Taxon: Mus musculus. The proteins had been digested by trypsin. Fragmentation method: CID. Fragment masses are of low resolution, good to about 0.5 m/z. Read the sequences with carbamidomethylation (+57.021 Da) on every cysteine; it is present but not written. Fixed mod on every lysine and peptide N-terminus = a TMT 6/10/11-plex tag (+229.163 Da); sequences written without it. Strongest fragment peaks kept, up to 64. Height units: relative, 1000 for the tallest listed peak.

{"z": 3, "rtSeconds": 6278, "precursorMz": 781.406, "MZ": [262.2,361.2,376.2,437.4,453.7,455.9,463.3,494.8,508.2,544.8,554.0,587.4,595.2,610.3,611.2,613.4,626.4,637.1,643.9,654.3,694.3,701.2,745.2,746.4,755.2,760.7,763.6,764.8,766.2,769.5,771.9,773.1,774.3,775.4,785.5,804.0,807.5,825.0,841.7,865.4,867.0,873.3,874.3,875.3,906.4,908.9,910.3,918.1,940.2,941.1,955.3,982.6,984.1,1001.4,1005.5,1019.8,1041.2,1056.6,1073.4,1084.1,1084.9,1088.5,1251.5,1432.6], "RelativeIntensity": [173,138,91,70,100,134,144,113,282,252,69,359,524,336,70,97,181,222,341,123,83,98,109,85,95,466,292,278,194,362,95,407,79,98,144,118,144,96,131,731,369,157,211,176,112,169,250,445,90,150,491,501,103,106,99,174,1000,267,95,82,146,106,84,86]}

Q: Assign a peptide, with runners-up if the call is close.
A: {"AVVNFLQDGLDCSVSFVSR": 0.99}

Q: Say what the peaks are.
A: 262.2: y2+, 361.2: y3+, 508.2: y4+, 595.2: y5+, 694.3: y6+, 1056.6: y9+, 865.4: y15++, 613.4: b4+, 760.7: b5+, 437.4: b6++, 587.4: b9++, 643.9: b10++, 825.0: b13++, 918.1: b15++, 1041.2: b17++, 1084.9: b18++, 982.6: b16-H2O++

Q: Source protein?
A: Telomere length regulation protein TEL2 homolog (Telo2, Q9DC40), residues 198 to 216.